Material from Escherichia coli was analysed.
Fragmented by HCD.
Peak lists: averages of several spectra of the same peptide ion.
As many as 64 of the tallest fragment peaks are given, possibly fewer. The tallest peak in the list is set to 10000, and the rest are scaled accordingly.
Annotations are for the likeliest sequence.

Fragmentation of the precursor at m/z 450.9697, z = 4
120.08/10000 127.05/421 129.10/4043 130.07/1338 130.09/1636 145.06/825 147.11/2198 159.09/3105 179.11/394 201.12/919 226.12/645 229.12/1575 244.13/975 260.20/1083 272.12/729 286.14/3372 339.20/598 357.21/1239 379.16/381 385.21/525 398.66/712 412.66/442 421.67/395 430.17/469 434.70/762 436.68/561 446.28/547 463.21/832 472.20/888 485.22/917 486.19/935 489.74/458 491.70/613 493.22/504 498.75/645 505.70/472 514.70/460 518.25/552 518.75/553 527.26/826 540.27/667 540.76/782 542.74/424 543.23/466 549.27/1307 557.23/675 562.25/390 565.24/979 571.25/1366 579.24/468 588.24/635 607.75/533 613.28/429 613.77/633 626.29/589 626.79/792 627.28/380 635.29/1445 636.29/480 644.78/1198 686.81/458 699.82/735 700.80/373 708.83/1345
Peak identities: y1 +K at 147.11; y2 +L at 260.20; y3 +W at 446.28; y4 +E[+37.9559] at 613.28; y8++ at 498.75; y9++ +T at 549.27; y11++ +GD at 635.29; y12++ +F at 708.83; b2 +ID at 229.12; b3 +G at 286.14; b4 +V at 385.21; y1-H2O at 129.10; y1-NH3 at 130.09; y8-H2O++ at 489.74; y9-H2O++ at 540.27; y9-NH3++ at 540.76; y11-H2O++ at 626.29; y11-NH3++ at 626.79; y12-H2O++ at 699.82; a2 at 201.12; a4 at 357.21; internal-DGV at 272.12; Imm-F at 120.08; Imm-W at 159.09; y11-NH3++ isotope at 627.28
First choice: IDGVFGDTAVVNEWLK and a potassium ion in place of a proton (+37.956 Da), position not fixed by the fragments [very high, 99%]
Protein match: ABC transporter arginine-binding protein 1 (artJ, P30860) | Location: 168-183 | Organism: Escherichia coli